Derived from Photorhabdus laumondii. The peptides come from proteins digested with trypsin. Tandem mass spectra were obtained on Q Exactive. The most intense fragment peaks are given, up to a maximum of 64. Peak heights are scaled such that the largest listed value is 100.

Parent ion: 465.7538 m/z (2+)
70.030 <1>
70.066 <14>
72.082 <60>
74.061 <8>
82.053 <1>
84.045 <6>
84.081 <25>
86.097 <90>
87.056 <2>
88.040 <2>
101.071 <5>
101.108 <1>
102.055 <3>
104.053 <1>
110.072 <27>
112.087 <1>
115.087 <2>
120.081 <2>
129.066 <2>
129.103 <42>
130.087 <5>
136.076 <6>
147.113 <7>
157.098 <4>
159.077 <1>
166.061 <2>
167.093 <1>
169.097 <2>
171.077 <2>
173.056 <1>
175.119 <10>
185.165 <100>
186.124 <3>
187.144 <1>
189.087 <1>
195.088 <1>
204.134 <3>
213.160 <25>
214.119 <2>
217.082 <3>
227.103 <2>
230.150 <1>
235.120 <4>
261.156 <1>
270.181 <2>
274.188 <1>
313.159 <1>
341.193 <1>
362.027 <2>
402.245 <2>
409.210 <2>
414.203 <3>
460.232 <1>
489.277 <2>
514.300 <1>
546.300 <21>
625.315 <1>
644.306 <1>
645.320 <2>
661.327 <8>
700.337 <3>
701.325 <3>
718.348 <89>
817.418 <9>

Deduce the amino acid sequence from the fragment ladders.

Since the precursor at m/z 465.7538 has charge 2+, its neutral mass is 929.493 Da.

The y ions, taken from the C-terminus, build up from water plus a proton (19.018):
y1 175.119: +156.101 = R
y2 274.188: +99.069 = V
y3 402.245: +128.057 = Q
y4 489.277: +87.032 = S
y5 546.300: +57.023 = G
y6 661.327: +115.027 = D
y7 718.348: +57.021 = G
y8 817.418: +99.070 = V
From the last y ion to the whole peptide (MH+): 113.08 = L/I

b series, N-terminal end first, starting from the mass of a proton (1.007):
b2 213.160: +212.153 = a gap consistent with L/I + V
b3 270.181: +57.021 = G

Spectrum assigned to LVGDGSQVR (calc. 929.493 Da). The masses do not tell L from I, so that choice is not read from the ladders.

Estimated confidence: almost certain, 99%
Explained peaks: 185.165 (a2), 86.097 (imm L/I), 718.348 (y7), 72.082 (imm V), 129.103 (internal-VG-CO), 213.160 (b2), 546.300 (y5), 175.119 (y1), 817.418 (y8), 661.327 (y6), 84.045 (imm Q-NH3), 101.071 (imm Q), 157.098 (internal-VG), 701.325 (y7-NH3), 700.337 (y7-H2O), 270.181 (b3), 88.040 (imm D), 489.277 (y4), 409.210 (y8²⁺), 402.245 (y3), 173.056 (internal-GD), 274.188 (y2), 644.306 (y6-NH3), 112.087 (imm R-NH3)